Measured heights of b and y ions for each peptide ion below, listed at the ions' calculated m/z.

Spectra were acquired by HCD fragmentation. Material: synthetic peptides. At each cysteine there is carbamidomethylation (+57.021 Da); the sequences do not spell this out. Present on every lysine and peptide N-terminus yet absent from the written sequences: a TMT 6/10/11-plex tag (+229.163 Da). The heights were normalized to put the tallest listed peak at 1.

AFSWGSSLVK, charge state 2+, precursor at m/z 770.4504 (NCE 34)
376.28(1.000) <y(1)>
301.21(0.710) <b(1)>
819.51(0.620) <y(6)>
448.28(0.560) <b(2)>
535.31(0.530) <b(3)>
475.34(0.370) <y(2)>
1092.63(0.350) <y(8)>
1164.63(0.330) <b(9)>
1005.59(0.310) <y(7)>
1239.69(0.310) <y(9)>
721.39(0.300) <b(4)>
1065.56(0.250) <b(8)>
762.49(0.230) <y(5)>
952.47(0.210) <b(7)>
588.43(0.190) <y(3)>
675.46(0.180) <y(4)>
778.41(0.180) <b(5)>
865.44(0.160) <b(6)>

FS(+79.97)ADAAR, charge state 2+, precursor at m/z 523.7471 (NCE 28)
317.19(1.000) <y(3)>
175.12(0.380) <y(1)>
503.26(0.330) <y(5)>
730.30(0.240) <b(4)>
544.24(0.100) <b(2)>
377.24(0.090) <b(1)>
246.16(0.080) <y(2)>
801.34(0.070) <b(5)>
432.22(0.060) <y(4)>
872.38(0.050) <b(6)>
615.27(0.020) <b(3)>
670.26(0.010) <y(6)>

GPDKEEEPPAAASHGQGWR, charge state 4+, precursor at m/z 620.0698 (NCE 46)
499.27(1.000) <b(3)>
557.81(0.810) <b(6)++>
493.29(0.770) <b(5)++>
622.33(0.710) <b(7)++>
603.30(0.600) <y(5)>
428.77(0.530) <b(4)++>
175.12(0.420) <y(1)>
287.19(0.390) <b(1)>
670.86(0.220) <b(8)++>
418.22(0.120) <y(3)>
740.36(0.120) <y(6)>
827.39(0.110) <y(7)>
546.28(0.090) <y(4)>
370.68(0.070) <y(6)++>
361.20(0.060) <y(2)>
898.43(0.060) <y(8)>
1040.50(0.060) <y(10)>
969.46(0.050) <y(9)>
1137.55(0.050) <y(11)>
1114.61(0.040) <b(6)>
985.57(0.030) <b(5)>
384.24(0.020) <b(2)>
719.38(0.020) <b(9)++>
754.90(0.020) <b(10)++>
856.53(0.020) <b(4)>
1243.66(0.020) <b(7)>
302.15(0.010) <y(5)++>
414.20(0.010) <y(7)++>
790.42(0.010) <b(11)++>

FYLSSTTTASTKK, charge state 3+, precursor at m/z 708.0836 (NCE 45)
377.24(1.000) <b(1)>
540.30(0.880) <b(2)>
376.28(0.450) <y(1)>
653.39(0.420) <b(3)>
740.42(0.280) <b(4)>
827.45(0.140) <b(5)>
921.61(0.140) <y(4)>
733.53(0.100) <y(2)>
992.65(0.100) <y(5)>
834.58(0.090) <y(3)>
928.50(0.070) <b(6)>
1093.70(0.070) <y(6)>
461.31(0.050) <y(4)++>
1029.55(0.050) <b(7)>
1194.75(0.050) <y(7)>
496.83(0.040) <y(5)++>
547.35(0.040) <y(6)++>
735.43(0.040) <y(10)++>
597.88(0.030) <y(7)++>
1130.59(0.030) <b(8)>
1201.63(0.030) <b(9)>
1469.86(0.030) <y(10)>
367.27(0.020) <y(2)++>
417.79(0.020) <y(3)++>
791.97(0.020) <y(11)++>
1295.79(0.020) <y(8)>
1382.83(0.020) <y(9)>
648.40(0.010) <y(8)++>
1288.66(0.010) <b(10)>
1582.94(0.010) <y(11)>

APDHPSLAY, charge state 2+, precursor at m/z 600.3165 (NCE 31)
650.35(1.000) <b(4)>
509.78(0.660) <b(8)++>
417.72(0.640) <b(6)++>
513.29(0.400) <b(3)>
474.26(0.280) <b(7)++>
325.68(0.270) <b(4)++>
550.29(0.230) <y(5)>
301.21(0.070) <b(1)>
374.20(0.060) <b(5)++>
182.08(0.050) <y(1)>
253.12(0.040) <y(2)>
899.43(0.040) <y(8)>
834.43(0.030) <b(6)>
366.20(0.020) <y(3)>
687.35(0.020) <y(6)>
453.23(0.010) <y(4)>

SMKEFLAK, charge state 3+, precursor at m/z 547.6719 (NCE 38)
467.78(1.000) <b(4)++>
447.31(0.890) <y(2)>
541.31(0.740) <b(5)++>
376.28(0.670) <y(1)>
597.85(0.650) <b(6)++>
560.40(0.480) <y(3)>
707.47(0.430) <y(4)>
633.37(0.350) <b(7)++>
662.91(0.340) <y(7)++>
317.20(0.260) <b(1)>
597.39(0.260) <y(6)++>
836.51(0.250) <y(5)>
403.25(0.180) <b(3)++>
448.24(0.180) <b(2)>
934.54(0.110) <b(4)>
1081.61(0.070) <b(5)>

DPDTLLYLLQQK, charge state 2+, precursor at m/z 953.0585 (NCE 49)
345.20(1.000) <b(1)>
557.28(0.580) <b(3)>
771.41(0.300) <b(5)>
658.32(0.290) <b(4)>
376.28(0.260) <y(1)>
884.49(0.210) <b(6)>
504.33(0.130) <y(2)>
632.39(0.070) <y(3)>
1047.56(0.070) <b(7)>
745.48(0.060) <y(4)>
442.25(0.030) <b(2)>
858.56(0.030) <y(5)>
1021.62(0.020) <y(6)>
1160.64(0.020) <b(8)>
1134.71(0.010) <y(7)>

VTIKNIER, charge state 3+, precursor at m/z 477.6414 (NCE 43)
175.12(1.000) <y(1)>
507.84(0.680) <b(5)++>
450.82(0.430) <b(4)++>
430.29(0.320) <b(2)>
329.24(0.220) <b(1)>
551.84(0.210) <y(7)++>
628.90(0.140) <b(7)++>
543.37(0.100) <b(3)>
564.38(0.090) <b(6)++>
531.29(0.070) <y(4)>
304.16(0.060) <y(2)>
417.25(0.050) <y(3)>
501.32(0.040) <y(6)++>
444.78(0.030) <y(5)++>
888.55(0.030) <y(5)>

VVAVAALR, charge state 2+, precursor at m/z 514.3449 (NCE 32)
175.12(1.000) <y(1)>
740.49(0.810) <b(6)>
699.45(0.640) <y(7)>
329.24(0.540) <b(1)>
669.45(0.520) <b(5)>
598.41(0.370) <b(4)>
600.38(0.270) <y(6)>
499.34(0.260) <b(3)>
428.31(0.220) <b(2)>
853.57(0.210) <b(7)>
529.35(0.090) <y(5)>
430.28(0.070) <y(4)>
359.24(0.040) <y(3)>
288.20(0.030) <y(2)>

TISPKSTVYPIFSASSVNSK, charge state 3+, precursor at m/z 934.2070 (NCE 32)
718.43(1.000) <b(9)++>
636.90(0.500) <b(8)++>
823.50(0.380) <b(11)++>
577.35(0.240) <y(3)>
850.48(0.230) <y(6)>
897.03(0.210) <b(12)++>
1365.76(0.200) <y(11)>
587.37(0.180) <b(7)++>
376.28(0.160) <y(1)>
1008.55(0.160) <y(8)>
1155.62(0.150) <y(9)>
763.45(0.130) <y(5)>
921.52(0.130) <y(7)>
676.42(0.120) <y(4)>
766.96(0.120) <b(10)++>
463.31(0.100) <y(2)>
976.07(0.090) <b(14)++>
1435.86(0.090) <b(9)>
940.55(0.080) <b(13)++>
331.22(0.060) <b(1)>
764.91(0.060) <y(12)++>
444.30(0.050) <b(2)>
531.33(0.050) <b(3)>
683.38(0.050) <y(11)++>
1272.79(0.050) <b(8)>
493.33(0.040) <b(5)++>
1019.58(0.040) <b(15)++>
536.84(0.030) <b(6)++>

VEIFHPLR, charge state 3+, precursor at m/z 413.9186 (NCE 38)
458.28(1.000) <b(2)>
385.26(0.910) <y(3)>
571.37(0.570) <b(3)>
175.12(0.420) <y(1)>
329.24(0.230) <b(1)>
718.43(0.190) <b(4)>
522.31(0.160) <y(4)>
288.20(0.090) <y(2)>
669.38(0.060) <y(5)>
261.66(0.050) <y(4)++>
193.13(0.040) <y(3)++>
911.51(0.020) <y(7)>
782.47(0.010) <y(6)>

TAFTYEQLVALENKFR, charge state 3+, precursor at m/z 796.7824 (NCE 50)
650.37(1.000) <b(4)>
402.26(0.910) <b(2)>
549.32(0.870) <b(3)>
331.22(0.620) <b(1)>
175.12(0.340) <y(1)>
813.43(0.330) <b(5)>
942.48(0.310) <b(6)>
1070.54(0.120) <b(7)>
1106.65(0.100) <y(7)>
793.49(0.090) <y(4)>
1205.72(0.070) <y(8)>
322.19(0.060) <y(2)>
1035.61(0.050) <y(6)>
679.45(0.040) <y(3)>
922.53(0.040) <y(5)>
1318.80(0.020) <y(9)>
397.25(0.010) <y(4)++>
1183.62(0.010) <b(8)>